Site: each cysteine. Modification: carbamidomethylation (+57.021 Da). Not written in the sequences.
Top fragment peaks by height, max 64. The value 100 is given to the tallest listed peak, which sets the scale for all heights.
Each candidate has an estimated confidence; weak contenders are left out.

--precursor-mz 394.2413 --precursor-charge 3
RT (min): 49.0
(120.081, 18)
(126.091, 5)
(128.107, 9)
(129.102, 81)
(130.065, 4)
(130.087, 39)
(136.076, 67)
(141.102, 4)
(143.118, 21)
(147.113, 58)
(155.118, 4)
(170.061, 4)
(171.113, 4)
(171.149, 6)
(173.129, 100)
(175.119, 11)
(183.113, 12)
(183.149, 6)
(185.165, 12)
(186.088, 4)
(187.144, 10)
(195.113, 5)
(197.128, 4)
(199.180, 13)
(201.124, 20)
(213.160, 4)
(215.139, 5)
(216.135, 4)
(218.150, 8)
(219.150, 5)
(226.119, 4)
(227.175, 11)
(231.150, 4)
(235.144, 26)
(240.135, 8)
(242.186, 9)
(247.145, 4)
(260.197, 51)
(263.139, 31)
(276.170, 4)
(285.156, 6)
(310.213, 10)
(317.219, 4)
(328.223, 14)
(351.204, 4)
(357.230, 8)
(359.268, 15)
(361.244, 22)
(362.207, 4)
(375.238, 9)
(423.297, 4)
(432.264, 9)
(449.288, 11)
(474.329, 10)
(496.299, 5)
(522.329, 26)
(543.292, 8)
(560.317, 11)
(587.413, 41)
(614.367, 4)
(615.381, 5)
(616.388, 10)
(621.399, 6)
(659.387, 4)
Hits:
1. KFVGQVYVLK: 99%
Elemental formula: C58H93N13O13
Matched intensity: 46%
Backbone bonds with an ion: 8 of 9
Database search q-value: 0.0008
Measured neutral mass: 1179.702 Da
Explained peaks:
120.08	imm(F)
129.10	y1-H2O
130.09	y1-NH3
136.08	imm(Y)
147.11	y1
242.19	y2-H2O
260.20	y2
276.17	b2
285.16	int VGQ
357.23	b3-H2O
359.27	y3
362.21	int VYV
375.24	b3
432.26	b4
522.33	y4
543.29	b5-NH3
560.32	b5
621.40	y5
659.39	b6

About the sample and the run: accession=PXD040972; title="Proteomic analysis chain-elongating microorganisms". Sample conditions: organism: Clostridium kluyveri-dominated enrichment culture; material: cell pellet; medium: mineral medium. The protease here was trypsin. The instrument was Q Exactive, and the fragmentation method was HCD.